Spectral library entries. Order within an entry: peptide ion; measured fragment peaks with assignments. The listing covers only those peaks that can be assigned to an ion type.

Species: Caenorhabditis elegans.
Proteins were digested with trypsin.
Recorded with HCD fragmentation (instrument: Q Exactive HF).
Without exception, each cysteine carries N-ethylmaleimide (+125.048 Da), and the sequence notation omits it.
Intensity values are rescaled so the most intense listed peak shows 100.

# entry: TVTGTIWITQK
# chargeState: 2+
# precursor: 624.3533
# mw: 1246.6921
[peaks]
{101.071, 6} (Q immonium)
{129.102, 7} (y1-H2O+)
{130.087, 2} (y1-NH3+)
{147.113, 3} (y1+)
{159.077, 2} (internal TG)
{159.092, 2} (W immonium)
{173.129, 100} (a2+)
{187.144, 2} (internal TI-CO)
{201.123, 33} (b2+)
{215.139, 1} (internal TI)
{230.113, 3} (internal TQ)
{242.113, 3} (internal TGT-H2O)
{257.161, 2} (y2-H2O+)
{258.145, 3} (y2-NH3+)
{260.124, 4} (internal TGT)
{272.176, 1} (internal IW-CO)
{275.172, 3} (y2+)
{300.170, 3} (internal IW)
{302.171, 3} (b3+)
{341.182, 2} (b4-H2O+)
{359.192, 2} (b4+)
{373.208, 2} (internal TGTI)
{376.219, 18} (y3+)
{401.218, 2} (internal TIW)
{442.230, 2} (b5-H2O+)
{458.239, 2} (internal GTIW)
{489.304, 8} (y4+)
{515.292, 3} (y9-H2O++)
{555.316, 1} (b6-H2O+)
{564.826, 1} (y10-H2O++)
{615.348, 1} (prec-H2O++)
{615.849, 1} (prec-H2O++ isotope)
{675.383, 16} (y5+)
{741.392, 1} (b7-H2O+)
{788.467, 7} (y6+)
{889.518, 3} (y7+)
{946.536, 10} (y8+)
{1029.575, 4} (y9-H2O+)
{1047.584, 34} (y9+)
Estimated probability: 99%